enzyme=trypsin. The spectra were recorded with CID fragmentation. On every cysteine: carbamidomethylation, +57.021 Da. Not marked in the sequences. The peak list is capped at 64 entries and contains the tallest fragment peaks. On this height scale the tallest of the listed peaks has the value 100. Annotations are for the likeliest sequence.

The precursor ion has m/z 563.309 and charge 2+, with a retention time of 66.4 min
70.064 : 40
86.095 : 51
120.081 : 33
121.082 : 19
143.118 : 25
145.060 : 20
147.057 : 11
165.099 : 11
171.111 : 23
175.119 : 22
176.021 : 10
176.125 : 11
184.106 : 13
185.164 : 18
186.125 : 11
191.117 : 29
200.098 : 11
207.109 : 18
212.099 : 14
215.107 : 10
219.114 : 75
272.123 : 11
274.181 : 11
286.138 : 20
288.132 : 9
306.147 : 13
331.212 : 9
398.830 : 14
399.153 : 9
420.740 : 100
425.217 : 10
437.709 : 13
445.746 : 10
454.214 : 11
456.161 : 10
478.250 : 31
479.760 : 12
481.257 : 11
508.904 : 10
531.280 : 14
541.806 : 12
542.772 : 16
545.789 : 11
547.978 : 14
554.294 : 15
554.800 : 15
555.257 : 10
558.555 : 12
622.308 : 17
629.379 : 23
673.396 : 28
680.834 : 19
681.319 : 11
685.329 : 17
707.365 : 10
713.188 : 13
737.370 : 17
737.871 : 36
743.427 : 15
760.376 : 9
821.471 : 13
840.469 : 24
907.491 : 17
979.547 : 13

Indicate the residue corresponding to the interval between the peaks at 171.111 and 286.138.
Gap of 115.027 observed, consistent with residue mass 115.027 for aspartate (D).

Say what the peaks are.
  175.119 y1 +R
  629.379 y5
  743.427 y6 +N
  840.469 y7 +P
  420.740 y7^2+
  478.250 y8^2+ +D
  171.111 b2 +GL
  286.138 b3 +D
  707.365 b7
  143.118 a2
  554.294 p-18^2+
  554.800 p-17^2+
  70.064 immonium P
  86.095 immonium L/I

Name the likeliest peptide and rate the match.
GLDPNPLLMR
Assignment confidence: 99%

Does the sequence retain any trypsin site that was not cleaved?
The peptide contains none.